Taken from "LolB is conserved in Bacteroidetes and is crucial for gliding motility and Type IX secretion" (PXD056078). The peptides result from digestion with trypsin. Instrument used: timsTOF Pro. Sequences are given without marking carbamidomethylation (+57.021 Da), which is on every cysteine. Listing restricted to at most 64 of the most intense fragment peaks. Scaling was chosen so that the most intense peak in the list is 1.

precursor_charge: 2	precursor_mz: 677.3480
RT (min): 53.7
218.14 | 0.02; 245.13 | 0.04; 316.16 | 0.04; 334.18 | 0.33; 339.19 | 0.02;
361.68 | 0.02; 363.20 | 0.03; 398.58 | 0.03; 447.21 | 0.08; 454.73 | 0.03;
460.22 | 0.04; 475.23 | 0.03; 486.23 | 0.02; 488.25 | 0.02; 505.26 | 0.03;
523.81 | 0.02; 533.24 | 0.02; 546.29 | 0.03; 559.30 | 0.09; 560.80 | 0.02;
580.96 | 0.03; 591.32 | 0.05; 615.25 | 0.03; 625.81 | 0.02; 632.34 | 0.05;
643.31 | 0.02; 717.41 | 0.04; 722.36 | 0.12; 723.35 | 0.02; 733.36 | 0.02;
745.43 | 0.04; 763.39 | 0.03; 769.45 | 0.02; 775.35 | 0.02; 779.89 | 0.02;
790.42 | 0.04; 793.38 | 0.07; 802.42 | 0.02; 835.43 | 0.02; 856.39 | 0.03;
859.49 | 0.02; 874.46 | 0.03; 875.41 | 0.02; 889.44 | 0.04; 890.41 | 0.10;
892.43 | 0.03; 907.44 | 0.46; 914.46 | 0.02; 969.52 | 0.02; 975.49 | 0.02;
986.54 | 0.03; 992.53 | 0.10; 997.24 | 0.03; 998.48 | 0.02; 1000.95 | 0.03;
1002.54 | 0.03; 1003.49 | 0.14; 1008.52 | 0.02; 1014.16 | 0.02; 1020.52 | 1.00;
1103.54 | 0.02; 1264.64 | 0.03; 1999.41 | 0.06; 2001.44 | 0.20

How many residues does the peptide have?
Residue count: 12.

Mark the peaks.
y3 +PFA = 334.18 | y6 +ANL = 632.34 | y7 +M = 763.39 | b3 +KFS = 363.20 | b5 +DL = 591.32 | b6 +M = 722.36 | b6 2+ = 361.68 | b7 +A = 793.38 | b8 +N = 907.44 | b9 +L = 1020.52 | b10 2+ +P = 559.30 | b11 +F = 1264.64 | b4-H2O = 460.22 | b8-NH3 = 890.41 | b9-NH3 = 1003.49 | a9 = 992.53 | PF internal = 245.13

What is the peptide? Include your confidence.
KFSDLMANLPFA
Certainty: firm, 99%